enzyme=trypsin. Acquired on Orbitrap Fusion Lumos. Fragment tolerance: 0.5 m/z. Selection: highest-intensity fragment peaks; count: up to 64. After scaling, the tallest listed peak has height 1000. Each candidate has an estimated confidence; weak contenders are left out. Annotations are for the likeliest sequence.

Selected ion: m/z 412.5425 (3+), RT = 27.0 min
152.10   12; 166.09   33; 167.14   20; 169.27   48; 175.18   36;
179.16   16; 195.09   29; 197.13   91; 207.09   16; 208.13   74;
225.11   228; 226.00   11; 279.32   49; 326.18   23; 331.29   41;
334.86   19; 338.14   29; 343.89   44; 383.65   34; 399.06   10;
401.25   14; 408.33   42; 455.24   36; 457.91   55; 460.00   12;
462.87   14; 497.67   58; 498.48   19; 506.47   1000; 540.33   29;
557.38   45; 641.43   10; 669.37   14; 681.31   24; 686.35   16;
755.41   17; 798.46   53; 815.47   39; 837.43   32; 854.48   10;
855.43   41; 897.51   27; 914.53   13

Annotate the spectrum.
| m/z | ion |
|---|---|
| 175.18 | y1+ +R |
| 331.29 | y2+ +R |
| 166.09 | y2++ |
| 557.38 | y4+ +PE |
| 279.32 | y4++ |
| 343.89 | y5++ +E |
| 815.47 | y6+ +E |
| 408.33 | y6++ |
| 914.53 | y7+ +V |
| 457.91 | y7++ |
| 506.47 | y8++ +P |
| 225.11 | b2+ +SH |
| 540.33 | y4-NH3+ |
| 798.46 | y6-NH3+ |
| 897.51 | y7-NH3+ |
| 197.13 | a2+ |

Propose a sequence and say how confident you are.
SHPVEEPERR [0.99]

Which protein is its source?
Titin (TTN, A0ABM5EUM0), residues 34371 to 34380.